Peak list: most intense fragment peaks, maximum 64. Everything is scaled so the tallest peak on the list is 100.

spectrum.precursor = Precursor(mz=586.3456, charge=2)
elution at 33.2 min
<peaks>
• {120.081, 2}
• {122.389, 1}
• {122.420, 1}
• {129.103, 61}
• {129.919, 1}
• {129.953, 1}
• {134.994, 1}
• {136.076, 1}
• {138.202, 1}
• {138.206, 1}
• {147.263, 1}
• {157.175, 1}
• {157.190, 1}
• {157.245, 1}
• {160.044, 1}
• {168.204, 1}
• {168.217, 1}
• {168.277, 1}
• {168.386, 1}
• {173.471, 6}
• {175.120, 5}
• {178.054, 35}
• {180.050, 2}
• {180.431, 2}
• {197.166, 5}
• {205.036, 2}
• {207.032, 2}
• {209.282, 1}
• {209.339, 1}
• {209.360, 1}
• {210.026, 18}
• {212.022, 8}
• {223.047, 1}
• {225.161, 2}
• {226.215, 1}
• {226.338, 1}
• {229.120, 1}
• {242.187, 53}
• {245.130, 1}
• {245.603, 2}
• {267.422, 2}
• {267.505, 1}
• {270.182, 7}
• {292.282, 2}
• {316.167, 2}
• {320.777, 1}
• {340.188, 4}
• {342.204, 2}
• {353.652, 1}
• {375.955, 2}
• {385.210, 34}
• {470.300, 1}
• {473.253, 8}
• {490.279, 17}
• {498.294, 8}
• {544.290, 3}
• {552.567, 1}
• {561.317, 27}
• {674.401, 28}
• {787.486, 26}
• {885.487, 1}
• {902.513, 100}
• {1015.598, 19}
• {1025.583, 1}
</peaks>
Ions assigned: 175.120 (y1 +R), 490.279 (y4 +PFA), 561.317 (y5 +A), 674.401 (y6 +L), 787.486 (y7 +L), 902.513 (y8 +D), 1015.598 (y9 +I), 270.182 (b2 +[Carbamidomethyl]-VI), 385.210 (b3 +D), 498.294 (b4 +L), 473.253 (y4-NH3), 544.290 (y5-NH3), 885.487 (y8-NH3), 129.103 (a1), 242.187 (a2), 470.300 (a4), 229.120 (int(ID)), 245.130 (int(PF)), 316.167 (int(APF)), 342.204 (int(IDL)), 120.081 (Imm-F)
Putative IDs:
1) [Carbamidomethyl]-VIDLLAPFAR, 85%
2) anything else, 15%
Molecular formula: C55H90N14O14
Calculated mass: 1170.6761 Da
Bond coverage: 7 of 9
Source protein: ATP synthase subunit beta (atpD, Q1Q3H0)

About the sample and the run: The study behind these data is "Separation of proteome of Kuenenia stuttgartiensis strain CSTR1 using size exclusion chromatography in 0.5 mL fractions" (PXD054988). Sample from Candidatus Kuenenia stuttgartensis. Cell extract of the anammox bacterium Kuenenia stuttgartiensis strain CSTR1 was separated by size exclusion chromatography into 0.5 mL fractions. Each fraction and the crude extract were analysed by shotgun proteomics to map protein elution profiles. French press lysis, SEC (Superdex 200, 100 mM ammonium bicarbonate), GAPDH internal standard, DTT/IAA, trypsin digestion, C18 desalting, nano-LC-MS/MS on Orbitrap Fusion, 60 min gradient. Sample details: run type: fraction series; strain: CSTR1; material: cell extract; extract: size exclusion fraction F4 (0.5 mL); fraction: F4. The proteins underwent trypsin digestion. The peptide ions were fragmented by HCD; the mass spectrometer was Orbitrap Fusion.